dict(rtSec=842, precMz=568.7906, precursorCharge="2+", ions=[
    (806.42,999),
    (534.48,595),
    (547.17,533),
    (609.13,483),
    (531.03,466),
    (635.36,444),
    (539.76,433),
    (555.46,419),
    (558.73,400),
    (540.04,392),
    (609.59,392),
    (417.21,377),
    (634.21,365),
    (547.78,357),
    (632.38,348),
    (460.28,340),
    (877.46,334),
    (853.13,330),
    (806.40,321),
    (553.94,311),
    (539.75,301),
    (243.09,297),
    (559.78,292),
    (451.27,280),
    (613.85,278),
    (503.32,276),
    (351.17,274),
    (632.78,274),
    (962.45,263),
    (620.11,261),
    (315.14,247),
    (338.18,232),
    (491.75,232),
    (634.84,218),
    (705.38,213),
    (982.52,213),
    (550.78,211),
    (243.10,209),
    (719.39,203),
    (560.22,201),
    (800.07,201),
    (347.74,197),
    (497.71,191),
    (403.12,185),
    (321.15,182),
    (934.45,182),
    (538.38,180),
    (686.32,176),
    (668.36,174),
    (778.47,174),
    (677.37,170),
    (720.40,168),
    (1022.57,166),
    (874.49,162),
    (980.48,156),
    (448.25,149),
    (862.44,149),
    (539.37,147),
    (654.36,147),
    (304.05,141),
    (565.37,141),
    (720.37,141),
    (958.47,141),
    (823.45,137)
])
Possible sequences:
1. [Acetyl]-AEASERLYR (prob. 0.99)
Modified residues: acetylation on the N-terminus; Theoretical neutral mass: 1135.5622 Da; Explained intensity: 18%; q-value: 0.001; Protein: Poly [ADP-ribose] polymerase 1 (Parp1, P11103); Organism: Mus musculus; Observed mass: 1135.567 Da
Identified fragments:
mz,ion
243.10,b2
338.18,y2
451.27,y3
559.78,precursor-H2O(2+)
686.32,b6
719.39,y5-NH3
806.42,y6-NH3
823.45,y6
877.46,y7-NH3
962.45,b8

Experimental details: The sample material stems from Mus musculus. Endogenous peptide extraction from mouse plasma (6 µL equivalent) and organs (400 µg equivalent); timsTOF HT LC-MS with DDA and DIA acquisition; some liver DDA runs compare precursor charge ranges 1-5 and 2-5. Protease: none. Analysis was carried out on timsTOF HT.